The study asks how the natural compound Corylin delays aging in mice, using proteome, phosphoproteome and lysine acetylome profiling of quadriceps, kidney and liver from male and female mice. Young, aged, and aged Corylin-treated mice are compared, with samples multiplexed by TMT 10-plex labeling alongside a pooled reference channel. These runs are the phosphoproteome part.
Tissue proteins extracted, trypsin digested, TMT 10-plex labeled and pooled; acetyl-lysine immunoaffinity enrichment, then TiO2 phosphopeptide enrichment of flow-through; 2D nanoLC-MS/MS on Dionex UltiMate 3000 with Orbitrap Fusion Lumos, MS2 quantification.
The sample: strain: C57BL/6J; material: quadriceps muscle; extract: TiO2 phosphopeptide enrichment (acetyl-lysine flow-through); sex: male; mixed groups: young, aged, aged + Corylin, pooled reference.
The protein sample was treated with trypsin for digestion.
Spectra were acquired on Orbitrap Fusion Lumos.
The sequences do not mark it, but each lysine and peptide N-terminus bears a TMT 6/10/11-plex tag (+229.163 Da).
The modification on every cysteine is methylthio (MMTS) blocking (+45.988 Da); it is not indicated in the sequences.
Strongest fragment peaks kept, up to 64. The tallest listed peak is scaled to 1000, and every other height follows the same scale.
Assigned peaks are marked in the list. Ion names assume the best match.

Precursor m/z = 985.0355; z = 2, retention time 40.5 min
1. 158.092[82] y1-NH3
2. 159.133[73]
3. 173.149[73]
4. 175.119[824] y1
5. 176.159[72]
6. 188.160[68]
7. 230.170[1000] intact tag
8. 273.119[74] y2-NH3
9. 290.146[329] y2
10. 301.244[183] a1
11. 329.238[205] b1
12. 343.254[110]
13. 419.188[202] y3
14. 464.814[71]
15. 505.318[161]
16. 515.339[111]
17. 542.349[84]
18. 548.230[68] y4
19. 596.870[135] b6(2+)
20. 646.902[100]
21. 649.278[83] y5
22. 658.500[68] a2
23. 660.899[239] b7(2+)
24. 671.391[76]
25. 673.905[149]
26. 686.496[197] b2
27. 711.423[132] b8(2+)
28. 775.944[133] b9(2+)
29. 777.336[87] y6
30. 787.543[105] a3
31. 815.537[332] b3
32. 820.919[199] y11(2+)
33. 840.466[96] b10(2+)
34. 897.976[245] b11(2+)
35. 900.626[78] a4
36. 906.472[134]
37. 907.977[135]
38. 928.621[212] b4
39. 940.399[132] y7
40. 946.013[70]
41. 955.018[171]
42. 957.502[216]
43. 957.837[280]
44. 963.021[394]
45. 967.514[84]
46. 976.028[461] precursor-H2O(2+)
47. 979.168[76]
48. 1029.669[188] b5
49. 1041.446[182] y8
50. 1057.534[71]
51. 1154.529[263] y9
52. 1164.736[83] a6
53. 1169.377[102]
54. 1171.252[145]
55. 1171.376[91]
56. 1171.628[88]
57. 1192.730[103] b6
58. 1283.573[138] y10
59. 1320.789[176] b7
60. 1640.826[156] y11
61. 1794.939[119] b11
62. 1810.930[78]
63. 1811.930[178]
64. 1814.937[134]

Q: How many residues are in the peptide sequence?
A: A total of 12 residues.

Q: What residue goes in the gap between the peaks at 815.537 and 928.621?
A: The observed gap, 113.084, agrees with the residue mass of leucine or isoleucine (L/I), 113.084.

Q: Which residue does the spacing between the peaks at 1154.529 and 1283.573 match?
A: Gap 129.044: glutamate (E), residue mass 129.043.

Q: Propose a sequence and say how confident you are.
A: VKELTYQTEEDR, probability 99%

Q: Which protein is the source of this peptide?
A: Myosin-2 (Myh2, G3UW82), residues 1854 to 1865 (shared; other genes: 4).

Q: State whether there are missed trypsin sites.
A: 1 left uncut: after K2.

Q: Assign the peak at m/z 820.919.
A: The peak at m/z 820.919 is the ion y11(2+), which here means the last 11 residues (KELTYQTEEDR), charge 2+.

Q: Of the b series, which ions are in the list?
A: b1, b2, b3, b4, b5, b6, b7, b8, b9, b10 and b11.